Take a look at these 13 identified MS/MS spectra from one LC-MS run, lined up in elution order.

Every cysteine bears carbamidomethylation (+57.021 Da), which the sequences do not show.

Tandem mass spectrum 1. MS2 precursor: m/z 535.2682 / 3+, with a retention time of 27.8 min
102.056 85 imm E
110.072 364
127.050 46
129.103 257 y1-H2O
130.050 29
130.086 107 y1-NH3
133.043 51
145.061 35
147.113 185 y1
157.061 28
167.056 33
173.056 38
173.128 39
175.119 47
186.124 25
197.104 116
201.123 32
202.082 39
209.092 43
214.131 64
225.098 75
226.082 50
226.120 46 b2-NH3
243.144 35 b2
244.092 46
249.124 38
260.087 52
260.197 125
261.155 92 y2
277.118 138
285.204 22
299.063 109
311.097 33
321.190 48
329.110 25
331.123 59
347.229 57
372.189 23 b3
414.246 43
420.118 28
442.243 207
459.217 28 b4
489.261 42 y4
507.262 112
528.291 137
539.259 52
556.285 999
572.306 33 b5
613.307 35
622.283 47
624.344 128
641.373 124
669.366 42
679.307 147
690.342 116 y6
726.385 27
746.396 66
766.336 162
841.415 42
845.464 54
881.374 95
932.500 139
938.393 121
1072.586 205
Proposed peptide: NKESIENVSNEVNK, 90%
Probable second peptide in the scan: GRVENIGDSGDCSIK/3 at m/z 536.26, with b2 214.13, y2 260.20, y3 347.23, b4 442.24, y4 507.26, b5 556.29, y5 622.28, b6 669.37, y6 679.31, b7 726.39, y7 766.34, b8 841.42, y9 938.39

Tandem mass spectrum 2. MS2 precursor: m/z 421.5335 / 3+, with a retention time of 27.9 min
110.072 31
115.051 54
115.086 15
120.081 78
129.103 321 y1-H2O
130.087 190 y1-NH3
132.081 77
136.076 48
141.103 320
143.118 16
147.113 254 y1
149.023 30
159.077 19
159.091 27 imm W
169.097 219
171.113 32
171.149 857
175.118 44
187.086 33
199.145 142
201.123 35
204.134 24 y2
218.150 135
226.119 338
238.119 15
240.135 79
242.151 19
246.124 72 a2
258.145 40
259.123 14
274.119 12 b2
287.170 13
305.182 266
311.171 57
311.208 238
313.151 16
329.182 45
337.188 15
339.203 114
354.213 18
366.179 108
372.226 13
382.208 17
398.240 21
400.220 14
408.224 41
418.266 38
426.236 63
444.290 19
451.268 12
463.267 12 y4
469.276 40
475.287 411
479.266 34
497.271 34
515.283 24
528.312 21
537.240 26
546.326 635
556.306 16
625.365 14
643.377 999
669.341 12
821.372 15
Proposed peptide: SWAPNDEKMGK, 90%
Probable second peptide in the scan: VVPAGLSAK/2 at m/z 421.26, with b2 199.15, y2 218.15, y3 305.18, y4 418.27, y5 475.29, y6 546.33, y7 643.38

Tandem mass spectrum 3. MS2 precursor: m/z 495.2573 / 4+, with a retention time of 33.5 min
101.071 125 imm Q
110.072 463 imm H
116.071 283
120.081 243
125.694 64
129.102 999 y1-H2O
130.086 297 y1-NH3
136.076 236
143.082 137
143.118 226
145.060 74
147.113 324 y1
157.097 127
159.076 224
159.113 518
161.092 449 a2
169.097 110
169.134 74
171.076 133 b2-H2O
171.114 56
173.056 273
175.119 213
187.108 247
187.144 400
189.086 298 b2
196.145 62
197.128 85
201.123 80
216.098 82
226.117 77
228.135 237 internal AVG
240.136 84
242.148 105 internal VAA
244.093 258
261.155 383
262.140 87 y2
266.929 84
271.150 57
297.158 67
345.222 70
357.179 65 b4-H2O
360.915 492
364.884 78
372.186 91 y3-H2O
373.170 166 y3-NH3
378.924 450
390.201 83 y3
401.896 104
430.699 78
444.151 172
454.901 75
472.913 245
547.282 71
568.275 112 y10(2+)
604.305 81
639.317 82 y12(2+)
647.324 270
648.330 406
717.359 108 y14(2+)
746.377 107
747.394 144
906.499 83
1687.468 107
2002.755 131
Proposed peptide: TSVSAVGVAAHETGHAIQDK, 90%

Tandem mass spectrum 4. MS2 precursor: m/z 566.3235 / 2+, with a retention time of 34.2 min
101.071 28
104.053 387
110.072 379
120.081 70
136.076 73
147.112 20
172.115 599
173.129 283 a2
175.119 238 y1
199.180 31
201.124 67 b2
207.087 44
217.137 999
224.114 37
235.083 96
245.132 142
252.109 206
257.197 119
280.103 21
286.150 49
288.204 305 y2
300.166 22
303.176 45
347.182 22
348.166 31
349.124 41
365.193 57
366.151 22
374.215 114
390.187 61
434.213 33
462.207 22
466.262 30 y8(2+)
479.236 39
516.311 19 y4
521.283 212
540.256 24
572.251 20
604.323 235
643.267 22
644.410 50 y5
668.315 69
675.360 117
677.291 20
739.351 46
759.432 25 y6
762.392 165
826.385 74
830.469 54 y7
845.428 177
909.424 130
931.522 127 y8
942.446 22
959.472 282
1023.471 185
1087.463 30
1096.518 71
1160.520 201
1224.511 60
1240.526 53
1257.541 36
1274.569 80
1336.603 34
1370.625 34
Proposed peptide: SITADKIDIR, 99%
Probable second peptide in the scan: MIINHNM(ox)SAM(ox)FAQR/3 at m/z 565.93, with b2 245.13, y2 303.18, y3 374.22, y4 521.28, y5 668.32, y6 739.35, y7 826.39, y9 1087.46

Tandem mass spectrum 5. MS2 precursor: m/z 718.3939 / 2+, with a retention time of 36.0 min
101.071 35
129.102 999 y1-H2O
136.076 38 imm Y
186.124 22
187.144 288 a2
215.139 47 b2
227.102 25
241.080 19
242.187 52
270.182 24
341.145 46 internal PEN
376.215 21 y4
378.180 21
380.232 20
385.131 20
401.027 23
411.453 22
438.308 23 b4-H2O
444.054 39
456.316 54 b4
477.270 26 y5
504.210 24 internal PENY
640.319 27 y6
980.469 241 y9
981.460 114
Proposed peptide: TIKIPENYTSAAK, 90%

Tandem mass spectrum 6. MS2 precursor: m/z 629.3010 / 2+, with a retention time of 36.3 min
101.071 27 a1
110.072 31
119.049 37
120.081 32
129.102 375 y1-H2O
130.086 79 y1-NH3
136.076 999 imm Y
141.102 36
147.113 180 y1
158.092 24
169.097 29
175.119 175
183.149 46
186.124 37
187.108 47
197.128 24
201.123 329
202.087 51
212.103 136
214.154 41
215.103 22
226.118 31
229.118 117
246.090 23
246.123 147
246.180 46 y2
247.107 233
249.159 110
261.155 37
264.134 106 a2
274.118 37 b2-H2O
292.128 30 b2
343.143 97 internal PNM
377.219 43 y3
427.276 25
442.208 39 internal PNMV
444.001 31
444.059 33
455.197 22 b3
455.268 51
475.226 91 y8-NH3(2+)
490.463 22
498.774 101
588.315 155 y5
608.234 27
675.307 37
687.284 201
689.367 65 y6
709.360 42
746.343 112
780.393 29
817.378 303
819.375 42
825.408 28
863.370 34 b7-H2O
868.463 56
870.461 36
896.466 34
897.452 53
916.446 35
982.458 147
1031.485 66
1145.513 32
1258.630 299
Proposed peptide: QYYNTPNMVK, 99%
Probable second peptide in the scan: DIDVAAAEGNER/2 at m/z 630.30, with y1 175.12, b2 229.12, y6 675.31, y7 746.34, y8 817.38, y9 916.45

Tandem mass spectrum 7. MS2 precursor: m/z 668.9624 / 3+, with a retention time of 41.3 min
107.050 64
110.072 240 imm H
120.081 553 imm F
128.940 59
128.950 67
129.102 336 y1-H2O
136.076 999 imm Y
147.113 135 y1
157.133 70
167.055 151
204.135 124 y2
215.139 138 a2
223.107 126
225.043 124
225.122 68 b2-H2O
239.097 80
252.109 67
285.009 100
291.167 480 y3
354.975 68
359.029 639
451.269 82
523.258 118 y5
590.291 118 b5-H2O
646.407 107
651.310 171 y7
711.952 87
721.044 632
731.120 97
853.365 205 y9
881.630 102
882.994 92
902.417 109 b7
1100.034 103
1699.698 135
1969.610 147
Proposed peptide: EIVHEM(ox)FSYSDGATMSGK, 90%

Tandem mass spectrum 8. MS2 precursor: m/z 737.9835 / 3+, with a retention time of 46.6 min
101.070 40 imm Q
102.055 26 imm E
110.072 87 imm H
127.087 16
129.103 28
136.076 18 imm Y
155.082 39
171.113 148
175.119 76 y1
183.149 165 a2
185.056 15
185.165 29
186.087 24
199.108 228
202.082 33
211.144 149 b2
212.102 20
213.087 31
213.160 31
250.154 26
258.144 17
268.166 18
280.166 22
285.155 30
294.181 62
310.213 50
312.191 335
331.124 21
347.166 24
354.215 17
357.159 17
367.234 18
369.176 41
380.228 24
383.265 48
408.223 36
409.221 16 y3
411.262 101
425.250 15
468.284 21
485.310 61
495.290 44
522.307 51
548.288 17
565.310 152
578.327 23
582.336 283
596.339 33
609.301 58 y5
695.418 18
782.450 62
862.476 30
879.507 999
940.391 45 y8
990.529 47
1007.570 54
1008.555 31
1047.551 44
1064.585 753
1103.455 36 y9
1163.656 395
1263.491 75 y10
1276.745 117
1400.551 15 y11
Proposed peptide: IPDQGGIMHCYSEDAEYAR, 90%
Probable second peptide in the scan: TPIVGQPSIPGGPVR/2 at m/z 737.92, with b2 199.11, b3 312.19, b4 411.26, b5 468.28, y6 582.34, b6 596.34, y7 695.42, y8 782.45, y9 879.51, y11 1064.59, y12 1163.66

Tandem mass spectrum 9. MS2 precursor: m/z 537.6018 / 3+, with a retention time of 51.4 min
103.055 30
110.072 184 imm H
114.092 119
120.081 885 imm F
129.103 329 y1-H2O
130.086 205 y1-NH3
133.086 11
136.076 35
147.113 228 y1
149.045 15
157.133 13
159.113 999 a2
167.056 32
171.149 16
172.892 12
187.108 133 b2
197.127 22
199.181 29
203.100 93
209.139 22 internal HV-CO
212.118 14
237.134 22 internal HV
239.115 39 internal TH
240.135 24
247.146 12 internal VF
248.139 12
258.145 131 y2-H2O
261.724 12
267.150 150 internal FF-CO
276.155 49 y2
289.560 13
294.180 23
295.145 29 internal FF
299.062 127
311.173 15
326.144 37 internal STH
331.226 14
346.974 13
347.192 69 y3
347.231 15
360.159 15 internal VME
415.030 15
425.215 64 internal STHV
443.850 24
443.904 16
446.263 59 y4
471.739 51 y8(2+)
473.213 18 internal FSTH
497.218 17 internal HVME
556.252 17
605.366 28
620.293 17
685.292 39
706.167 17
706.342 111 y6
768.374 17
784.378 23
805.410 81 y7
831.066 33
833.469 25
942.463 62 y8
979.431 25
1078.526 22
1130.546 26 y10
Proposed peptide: SVFFSTHVMEVAEK, 99%

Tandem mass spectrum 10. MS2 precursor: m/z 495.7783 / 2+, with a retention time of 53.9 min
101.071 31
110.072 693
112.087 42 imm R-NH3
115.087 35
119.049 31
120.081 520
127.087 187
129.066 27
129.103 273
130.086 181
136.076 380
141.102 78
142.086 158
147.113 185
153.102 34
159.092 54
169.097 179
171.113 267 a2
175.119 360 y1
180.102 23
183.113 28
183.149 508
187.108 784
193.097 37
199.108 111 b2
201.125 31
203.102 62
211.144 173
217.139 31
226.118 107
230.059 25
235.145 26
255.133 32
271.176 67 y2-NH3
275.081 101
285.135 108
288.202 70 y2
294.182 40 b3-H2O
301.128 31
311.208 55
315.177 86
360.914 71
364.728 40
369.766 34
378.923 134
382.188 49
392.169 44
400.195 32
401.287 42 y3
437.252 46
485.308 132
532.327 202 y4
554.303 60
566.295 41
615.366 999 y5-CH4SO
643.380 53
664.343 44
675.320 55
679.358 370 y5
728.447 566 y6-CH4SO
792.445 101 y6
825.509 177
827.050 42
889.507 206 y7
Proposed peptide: TPIM(ox)MLLR, 99%

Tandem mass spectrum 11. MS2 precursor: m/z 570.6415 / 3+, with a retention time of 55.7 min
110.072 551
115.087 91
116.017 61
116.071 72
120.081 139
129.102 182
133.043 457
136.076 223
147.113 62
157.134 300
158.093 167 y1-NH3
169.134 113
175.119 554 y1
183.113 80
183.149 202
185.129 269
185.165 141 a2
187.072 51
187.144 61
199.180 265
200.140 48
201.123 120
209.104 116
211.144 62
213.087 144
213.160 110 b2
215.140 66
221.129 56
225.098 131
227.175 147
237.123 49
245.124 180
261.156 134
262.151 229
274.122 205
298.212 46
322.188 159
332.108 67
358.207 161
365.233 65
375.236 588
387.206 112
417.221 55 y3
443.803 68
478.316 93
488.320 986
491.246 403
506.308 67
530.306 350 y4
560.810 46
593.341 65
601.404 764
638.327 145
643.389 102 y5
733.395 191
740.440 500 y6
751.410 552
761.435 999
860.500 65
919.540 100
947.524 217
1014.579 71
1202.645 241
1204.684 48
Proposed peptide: VLSEDLTPDPILQNR, 90%
Probable second peptide in the scan: IALAHSTGPVCLILSR/3 at m/z 569.99, with b2 185.13, y2 262.15, b3 298.21, y3 375.24, y4 488.32, b5 506.31, b6 593.34, y5 601.40, b8 751.41, y6 761.44, y7 860.50, y9 1014.58

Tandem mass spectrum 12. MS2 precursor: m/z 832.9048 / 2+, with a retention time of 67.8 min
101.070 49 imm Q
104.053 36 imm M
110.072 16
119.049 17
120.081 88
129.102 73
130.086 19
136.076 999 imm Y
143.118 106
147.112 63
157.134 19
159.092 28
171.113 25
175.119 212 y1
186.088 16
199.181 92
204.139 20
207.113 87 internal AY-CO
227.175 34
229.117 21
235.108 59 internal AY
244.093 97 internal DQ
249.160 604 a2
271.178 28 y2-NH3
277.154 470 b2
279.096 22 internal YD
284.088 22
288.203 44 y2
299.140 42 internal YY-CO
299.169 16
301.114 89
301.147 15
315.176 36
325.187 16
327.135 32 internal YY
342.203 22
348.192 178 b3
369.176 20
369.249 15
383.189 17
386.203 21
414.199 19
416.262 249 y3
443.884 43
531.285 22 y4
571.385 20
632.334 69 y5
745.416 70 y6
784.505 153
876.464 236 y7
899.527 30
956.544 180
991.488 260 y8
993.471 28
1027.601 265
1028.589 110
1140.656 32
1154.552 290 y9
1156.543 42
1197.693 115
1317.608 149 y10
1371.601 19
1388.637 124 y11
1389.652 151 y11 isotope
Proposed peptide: YLAYYDMLTDQIR, 99%

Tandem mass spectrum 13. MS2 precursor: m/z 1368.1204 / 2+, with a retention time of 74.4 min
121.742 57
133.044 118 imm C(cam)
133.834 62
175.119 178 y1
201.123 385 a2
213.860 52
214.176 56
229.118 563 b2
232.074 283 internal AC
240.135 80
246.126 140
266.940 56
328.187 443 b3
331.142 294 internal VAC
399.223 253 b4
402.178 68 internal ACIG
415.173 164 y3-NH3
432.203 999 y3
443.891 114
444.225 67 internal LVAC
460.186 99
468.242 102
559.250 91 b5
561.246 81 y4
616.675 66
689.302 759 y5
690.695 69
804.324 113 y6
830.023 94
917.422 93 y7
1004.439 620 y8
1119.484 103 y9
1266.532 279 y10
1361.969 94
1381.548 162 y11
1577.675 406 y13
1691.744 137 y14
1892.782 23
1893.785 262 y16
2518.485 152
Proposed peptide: DLVACIGISDNPVDFDSLDQEPCR, 99%

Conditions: Experimental condition: material: cell pellet. Cleaved with trypsin. Note that the instrument was Q Exactive.